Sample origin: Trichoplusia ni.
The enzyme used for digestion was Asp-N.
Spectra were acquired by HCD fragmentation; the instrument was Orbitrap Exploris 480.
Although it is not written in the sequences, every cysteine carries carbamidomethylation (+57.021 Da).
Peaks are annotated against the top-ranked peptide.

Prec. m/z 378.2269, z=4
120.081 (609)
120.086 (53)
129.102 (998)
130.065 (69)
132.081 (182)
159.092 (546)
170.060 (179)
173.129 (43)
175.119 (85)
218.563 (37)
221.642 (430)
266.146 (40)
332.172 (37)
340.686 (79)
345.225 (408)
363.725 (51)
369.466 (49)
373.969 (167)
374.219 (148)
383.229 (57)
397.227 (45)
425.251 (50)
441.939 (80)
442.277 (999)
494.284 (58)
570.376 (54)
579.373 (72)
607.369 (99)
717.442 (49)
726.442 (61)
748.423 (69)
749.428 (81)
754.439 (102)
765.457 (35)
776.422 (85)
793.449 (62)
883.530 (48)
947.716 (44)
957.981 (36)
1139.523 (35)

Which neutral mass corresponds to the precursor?
Result 1508.878 Da; calc: (m/z − 1.00728) × 4.

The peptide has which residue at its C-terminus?
R, arginine.

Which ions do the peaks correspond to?
175.119: y(1), 345.225: y(3), 442.277: y(4), 221.642: y(4)^2, 570.376: y(5), 717.442: y(6), 441.939: y(11)^3, 340.686: b(5)^2, 793.449: b(6), 397.227: b(6)^2, 425.251: y(4)-NH3, 332.172: b(5)-NH3^2, 776.422: b(6)-NH3, 765.457: a(6), 373.969: parent-NH3^4, 494.284: int. HRIS, 120.081: F immonium, 159.092: W immonium, 374.219: parent-NH3^4+i

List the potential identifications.
#1 WHRISIFKPGLR [0.99]

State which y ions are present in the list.
y1, y3, y4, y5, y6 and y11.

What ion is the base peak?
That peak, m/z 442.277, is y(4): the last 4 residues (PGLR), charge 1+.

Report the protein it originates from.
Single-stranded DNA-binding protein, mitochondrial (LOC113508427, A0A7E5X262), residues 83 to 94.

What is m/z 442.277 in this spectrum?
The peak at m/z 442.277 belongs to y(4), i.e. the last 4 residues (PGLR), charge 1+.